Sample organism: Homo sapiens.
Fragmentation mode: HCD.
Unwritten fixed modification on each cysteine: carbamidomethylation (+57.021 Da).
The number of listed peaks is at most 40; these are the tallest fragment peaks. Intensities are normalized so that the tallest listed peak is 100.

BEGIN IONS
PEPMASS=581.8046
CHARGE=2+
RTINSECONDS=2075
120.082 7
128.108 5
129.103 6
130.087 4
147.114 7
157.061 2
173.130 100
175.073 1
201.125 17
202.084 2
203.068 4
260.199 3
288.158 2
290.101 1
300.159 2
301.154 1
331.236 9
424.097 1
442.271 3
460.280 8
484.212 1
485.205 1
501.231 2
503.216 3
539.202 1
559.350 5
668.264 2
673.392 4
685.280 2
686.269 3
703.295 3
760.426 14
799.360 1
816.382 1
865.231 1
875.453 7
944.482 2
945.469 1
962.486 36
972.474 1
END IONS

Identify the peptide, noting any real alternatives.
SLSDSNVEALK [confident, 99%]

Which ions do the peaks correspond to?
147.114,y(1)
260.199,y(2)
331.236,y(3)
460.280,y(4)
559.350,y(5)
673.392,y(6)
760.426,y(7)
875.453,y(8)
962.486,y(9)
201.125,b(2)
288.158,b(3)
129.103,y(1)-H2O
130.087,y(1)-NH3
442.271,y(4)-H2O
944.482,y(9)-H2O
173.130,a(2)
175.073,int SD-CO
202.084,int SN
203.068,int SD
290.101,int SDS
300.159,int VEA
301.154,int SNV

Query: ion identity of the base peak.
The signal at m/z 173.130 is annotated a(2): the first 2 residues (SL), charge 1+, minus CO.